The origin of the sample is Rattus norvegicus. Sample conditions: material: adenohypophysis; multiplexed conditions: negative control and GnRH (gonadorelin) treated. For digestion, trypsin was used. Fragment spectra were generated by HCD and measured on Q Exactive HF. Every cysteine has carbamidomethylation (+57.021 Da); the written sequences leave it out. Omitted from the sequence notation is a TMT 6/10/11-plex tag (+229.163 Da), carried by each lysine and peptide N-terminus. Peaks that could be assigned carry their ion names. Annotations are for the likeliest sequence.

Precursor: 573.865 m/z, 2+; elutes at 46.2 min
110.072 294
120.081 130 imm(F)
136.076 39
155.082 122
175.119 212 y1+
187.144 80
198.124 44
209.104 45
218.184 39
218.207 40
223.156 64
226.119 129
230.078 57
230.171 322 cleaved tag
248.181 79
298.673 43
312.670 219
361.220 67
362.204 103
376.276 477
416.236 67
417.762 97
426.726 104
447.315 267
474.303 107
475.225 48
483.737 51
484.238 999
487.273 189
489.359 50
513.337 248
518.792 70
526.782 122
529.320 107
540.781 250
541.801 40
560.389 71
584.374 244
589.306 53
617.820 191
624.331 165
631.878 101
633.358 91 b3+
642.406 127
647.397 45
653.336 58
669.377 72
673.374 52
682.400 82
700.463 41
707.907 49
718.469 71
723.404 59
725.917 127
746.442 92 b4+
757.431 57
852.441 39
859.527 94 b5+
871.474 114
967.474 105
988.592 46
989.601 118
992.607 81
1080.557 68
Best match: FQQLLLR
Match confidence: 0.90
Modifications: only the fixed ones; Intensity explained: 12%; Cleavages seen: 4 of 6; Species: Rattus norvegicus; Precursor neutral mass: 1145.715 Da; Order not shown by the fragments: F1-Q3